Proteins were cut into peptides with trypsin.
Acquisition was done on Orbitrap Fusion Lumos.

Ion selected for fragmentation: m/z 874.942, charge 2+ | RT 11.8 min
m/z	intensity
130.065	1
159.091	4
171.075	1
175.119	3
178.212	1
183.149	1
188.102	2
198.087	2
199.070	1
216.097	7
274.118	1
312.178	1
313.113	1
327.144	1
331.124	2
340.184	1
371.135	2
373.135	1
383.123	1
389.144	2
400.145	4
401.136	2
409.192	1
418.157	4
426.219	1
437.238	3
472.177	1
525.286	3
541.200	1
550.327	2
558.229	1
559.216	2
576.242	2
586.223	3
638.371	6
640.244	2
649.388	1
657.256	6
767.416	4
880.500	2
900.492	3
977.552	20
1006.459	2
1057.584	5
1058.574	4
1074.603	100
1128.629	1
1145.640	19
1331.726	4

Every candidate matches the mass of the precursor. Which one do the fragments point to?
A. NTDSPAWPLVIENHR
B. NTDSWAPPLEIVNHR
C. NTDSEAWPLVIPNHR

Answer: B
Matched b and y ions: 10 for A, 14 for B and 7 for C.

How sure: confident
Fragment annotation: immonium W at 159.091; y1 at 175.119; a2 at 188.102; b2-H2O at 198.087; b2-NH3 at 199.070; b2 at 216.097; internal-SW at 274.118; y2 at 312.178; b3-H2O at 313.113; b3 at 331.124; internal-PLE at 340.184; internal-DSW-H2O at 371.135; internal-DSW at 389.144; b4-H2O at 400.145; y3-NH3 at 409.192; b4 at 418.157; y3 at 426.219; internal-PPLE at 437.238; y4 at 525.286; b5-H2O at 586.223; y5 at 638.371; internal-PPLEIV at 649.388; b6-H2O at 657.256; y6 at 767.416; y7 at 880.500; y8 at 977.552; y9-NH3 at 1057.584; y9 at 1074.603; y10 at 1145.640; y11 at 1331.726